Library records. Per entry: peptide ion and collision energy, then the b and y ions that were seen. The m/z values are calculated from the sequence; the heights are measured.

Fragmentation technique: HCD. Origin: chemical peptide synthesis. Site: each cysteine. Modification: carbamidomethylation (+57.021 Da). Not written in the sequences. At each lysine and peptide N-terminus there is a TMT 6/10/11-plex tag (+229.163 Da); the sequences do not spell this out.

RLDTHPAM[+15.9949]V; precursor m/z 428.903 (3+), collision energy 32
118.086 ... 7 (y1+)
265.122 ... 10 (y2+)
307.695 ... 15 (b3++)
358.219 ... 6 (b4++)
426.748 ... 100 (b5++)
433.212 ... 4 (y4+)
475.274 ... 12 (b6++)
510.793 ... 23 (b7++)
584.311 ... 4 (b8++)
614.382 ... 4 (b3+)
715.430 ... 2 (b4+)
852.489 ... 5 (b5+)

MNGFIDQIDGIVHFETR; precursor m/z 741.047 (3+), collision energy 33
175.119 ... 9 (y1+)
276.167 ... 34 (y2+)
345.172 ... 29 (y5++)
361.211 ... 7 (b1+)
394.706 ... 11 (y6++)
405.209 ... 9 (y3+)
451.248 ... 1 (y7++)
475.254 ... 8 (b2+)
479.759 ... 11 (y8++)
532.275 ... 36 (b3+)
537.272 ... 5 (y9++)
552.278 ... 35 (y4+)
593.814 ... 2 (y10++)
679.344 ... 100 (b4+)
689.337 ... 48 (y5+)
788.405 ... 44 (y6+)
792.428 ... 43 (b5+)
901.489 ... 7 (y7+)
907.455 ... 58 (b6+)
958.510 ... 40 (y8+)
973.488 ... 1 (b15++)
1035.513 ... 37 (b7+)
1073.537 ... 56 (y9+)
1148.597 ... 3 (b8+)
1186.621 ... 14 (y10+)
1263.624 ... 8 (b9+)
1314.680 ... 3 (y11+)
1320.646 ... 12 (b10+)
1429.707 ... 4 (y12+)
1433.730 ... 3 (b11+)
1532.798 ... 2 (b12+)

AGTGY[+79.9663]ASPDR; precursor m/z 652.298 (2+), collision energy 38
175.119 ... 100 (y1+)
301.207 ... 16 (b1+)
358.229 ... 8 (b2+)
387.199 ... 22 (y3+)
459.276 ... 6 (b3+)
474.231 ... 8 (y4+)
516.298 ... 9 (b4+)
759.328 ... 11 (b5+)
830.365 ... 11 (b6+)
845.319 ... 9 (y7+)
917.397 ... 10 (b7+)
1003.388 ... 9 (y9+)
1129.476 ... 25 (b9+)

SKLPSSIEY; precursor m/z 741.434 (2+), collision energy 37
182.081 ... 6 (y1+)
311.124 ... 1 (y2+)
317.202 ... 5 (b1+)
442.802 ... 3 (b4++)
486.318 ... 38 (b5++)
529.834 ... 100 (b6++)
586.376 ... 29 (b7++)
650.897 ... 42 (b8++)
674.460 ... 17 (b2+)
695.325 ... 4 (y6+)
787.544 ... 17 (b3+)
808.409 ... 1 (y7+)
971.629 ... 4 (b5+)
1058.661 ... 10 (b6+)
1165.667 ... 1 (y8+)
1171.745 ... 2 (b7+)
1300.788 ... 1 (b8+)

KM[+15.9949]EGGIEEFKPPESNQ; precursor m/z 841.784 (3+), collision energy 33
147.076 ... 8 (y1+)
261.119 ... 3 (y2+)
294.218 ... 2 (b1++)
348.151 ... 2 (y3+)
432.257 ... 4 (b3++)
460.767 ... 2 (b4++)
489.278 ... 6 (b5++)
545.820 ... 5 (b6++)
574.247 ... 8 (y5+)
587.428 ... 4 (b1+)
610.341 ... 10 (b7++)
671.299 ... 100 (y6+)
674.863 ... 11 (b8++)
748.397 ... 6 (b9++)
927.026 ... 42 (b10++)
975.552 ... 2 (b11++)
977.549 ... 1 (b5+)
1028.557 ... 7 (y7+)
1088.600 ... 1 (b13++)
1175.626 ... 4 (y8+)
1304.668 ... 2 (y9+)
1433.711 ... 2 (y10+)

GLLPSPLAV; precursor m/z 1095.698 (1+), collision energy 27
287.192 ... 2 (b1+)
399.260 ... 12 (y4+)
400.276 ... 17 (b2+)
486.292 ... 1 (y5+)
513.360 ... 100 (b3+)
583.345 ... 24 (y6+)
610.413 ... 4 (b4+)
696.429 ... 7 (y7+)
697.445 ... 38 (b5+)
907.581 ... 18 (b7+)
978.619 ... 22 (b8+)

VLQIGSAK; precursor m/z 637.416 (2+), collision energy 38
329.239 ... 100 (b1+)
376.276 ... 38 (y1+)
442.323 ... 58 (b2+)
447.313 ... 18 (y2+)
534.345 ... 21 (y3+)
570.381 ... 86 (b3+)
591.366 ... 88 (y4+)
683.465 ... 29 (b4+)
704.450 ... 51 (y5+)
740.487 ... 12 (b5+)
827.519 ... 14 (b6+)
832.509 ... 32 (y6+)
898.556 ... 8 (b7+)
945.593 ... 48 (y7+)

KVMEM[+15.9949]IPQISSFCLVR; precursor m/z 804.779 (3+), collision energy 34
175.119 ... 11 (y1+)
274.187 ... 2 (y2+)
294.218 ... 4 (b1++)
343.752 ... 7 (b2++)
387.271 ... 2 (y3+)
409.272 ... 11 (b3++)
473.793 ... 55 (b4++)
547.311 ... 100 (b5++)
587.428 ... 5 (b1+)
603.853 ... 58 (b6++)
652.380 ... 3 (b7++)
660.361 ... 2 (y11++)
686.497 ... 2 (b2+)
694.370 ... 4 (y5+)
716.409 ... 11 (b8++)
772.951 ... 5 (b9++)
781.403 ... 8 (y6+)
816.467 ... 1 (b10++)
817.537 ... 2 (b3+)
868.435 ... 25 (y7+)
946.580 ... 6 (b4+)
981.519 ... 17 (y8+)
1093.615 ... 7 (b5+)
1109.577 ... 7 (y9+)
1206.630 ... 49 (y10+)
1319.714 ... 2 (y11+)

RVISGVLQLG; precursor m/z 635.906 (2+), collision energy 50
189.123 ... 13 (y2+)
371.742 ... 80 (b5++)
386.271 ... 55 (b1+)
421.276 ... 32 (b6++)
477.819 ... 11 (b7++)
485.340 ... 13 (b2+)
541.848 ... 3 (b8++)
598.424 ... 6 (b3+)
685.456 ... 17 (b4+)
742.477 ... 100 (b5+)
841.546 ... 44 (b6+)
954.630 ... 9 (b7+)

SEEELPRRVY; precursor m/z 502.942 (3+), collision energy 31
182.081 ... 6 (y1+)
281.150 ... 1 (y2+)
317.202 ... 4 (b1+)
345.706 ... 7 (y5++)
402.248 ... 100 (y6++)
437.251 ... 4 (y3+)
446.245 ... 29 (b2+)
466.769 ... 49 (y7++)
531.291 ... 19 (y8++)
535.788 ... 3 (b7++)
575.287 ... 56 (b3+)
595.812 ... 4 (y9++)
613.838 ... 2 (b8++)
690.405 ... 2 (y5+)
704.330 ... 82 (b4+)
817.414 ... 7 (b5+)

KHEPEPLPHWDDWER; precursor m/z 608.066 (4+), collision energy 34
175.119 ... 15 (y1+)
294.218 ... 4 (b1++)
317.532 ... 6 (b4+++)
360.547 ... 15 (b5+++)
362.747 ... 9 (b2++)
392.897 ... 45 (b6+++)
427.268 ... 45 (b3++)
430.592 ... 6 (b7+++)
462.943 ... 2 (b8+++)
475.795 ... 4 (b4++)
490.241 ... 19 (y3+)
508.629 ... 9 (b9+++)
522.220 ... 13 (y7++)
540.316 ... 85 (b5++)
570.747 ... 34 (y8++)
588.843 ... 30 (b6++)
605.268 ... 13 (y4+)
608.998 ... 6 (b11+++)
645.385 ... 100 (b7++)
647.340 ... 9 (b12+++)
675.815 ... 6 (y10++)
720.295 ... 17 (y5+)
762.440 ... 6 (b9++)
788.863 ... 2 (y12++)
853.530 ... 4 (b3+)
906.374 ... 32 (y6+)
1043.433 ... 9 (y7+)
1140.486 ... 11 (y8+)

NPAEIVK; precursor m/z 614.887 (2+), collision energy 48
344.213 ... 100 (b1+)
376.276 ... 65 (y1+)
441.266 ... 18 (b2+)
475.344 ... 41 (y2+)
512.303 ... 22 (b3+)
588.428 ... 17 (y3+)
641.346 ... 52 (b4+)
717.471 ... 11 (y4+)
754.430 ... 10 (b5+)
788.508 ... 5 (y5+)
853.498 ... 2 (b6+)
885.561 ... 11 (y6+)

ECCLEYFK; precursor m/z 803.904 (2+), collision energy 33
359.213 ... 48 (b1+)
376.276 ... 100 (y1+)
519.243 ... 20 (b2+)
523.344 ... 40 (y2+)
679.274 ... 33 (b3+)
686.407 ... 46 (y3+)
792.358 ... 30 (b4+)
815.450 ... 30 (y4+)
921.401 ... 59 (b5+)
928.534 ... 18 (y5+)
1084.464 ... 37 (b6+)
1231.532 ... 28 (b7+)

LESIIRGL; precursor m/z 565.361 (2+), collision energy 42
132.102 ... 9 (y1+)
189.123 ... 14 (y2+)
343.254 ... 22 (b1+)
345.224 ... 14 (y3+)
458.309 ... 9 (y4+)
471.303 ... 35 (b6++)
472.297 ... 35 (b2+)
499.813 ... 5 (b7++)
559.329 ... 100 (b3+)
571.393 ... 6 (y5+)
658.425 ... 41 (y6+)
672.413 ... 99 (b4+)
785.497 ... 27 (b5+)
787.467 ... 41 (y7+)